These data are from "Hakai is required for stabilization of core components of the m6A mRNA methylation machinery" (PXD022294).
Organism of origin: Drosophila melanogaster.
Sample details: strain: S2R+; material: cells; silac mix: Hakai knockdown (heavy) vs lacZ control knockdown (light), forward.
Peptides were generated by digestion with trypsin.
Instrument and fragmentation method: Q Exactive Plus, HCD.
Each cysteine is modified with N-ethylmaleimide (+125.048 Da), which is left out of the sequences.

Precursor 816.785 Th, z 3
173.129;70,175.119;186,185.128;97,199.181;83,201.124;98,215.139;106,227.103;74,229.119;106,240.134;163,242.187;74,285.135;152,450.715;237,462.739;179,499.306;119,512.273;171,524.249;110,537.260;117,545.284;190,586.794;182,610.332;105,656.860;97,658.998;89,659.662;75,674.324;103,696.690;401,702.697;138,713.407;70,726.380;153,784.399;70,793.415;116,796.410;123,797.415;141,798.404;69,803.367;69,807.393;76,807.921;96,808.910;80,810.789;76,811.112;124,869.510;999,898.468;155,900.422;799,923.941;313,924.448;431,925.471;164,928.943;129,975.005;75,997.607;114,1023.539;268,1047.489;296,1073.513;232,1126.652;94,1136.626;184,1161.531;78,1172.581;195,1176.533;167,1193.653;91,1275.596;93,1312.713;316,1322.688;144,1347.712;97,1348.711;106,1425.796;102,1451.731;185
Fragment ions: 175.119 [y1] | 462.739 [b7(2+)] | 499.306 [y8(2+)] | 512.273 [b8(2+)] | 610.332 [b5] | 656.860 [y11(2+)] | 713.407 [y12(2+)] | 796.410 [b6] | 811.112 [parent-NH3(3+)] | 869.510 [y7] | 997.607 [y8] | 1023.539 [b8] | 1126.652 [y9] | 1136.626 [b9] | 1193.653 [b10] | 1312.713 [y11] | 1322.688 [b11] | 1425.796 [y12] | 1451.731 [b12]
Match: LRNPEWQVLGEEKPLIELER
Conf.: 0.99
Mods: none
Calculated mass: 2447.3173 Da
Intensity explained: 35%
Bonds covered: 10 of 19
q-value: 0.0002
Measured neutral mass: 2447.333 Da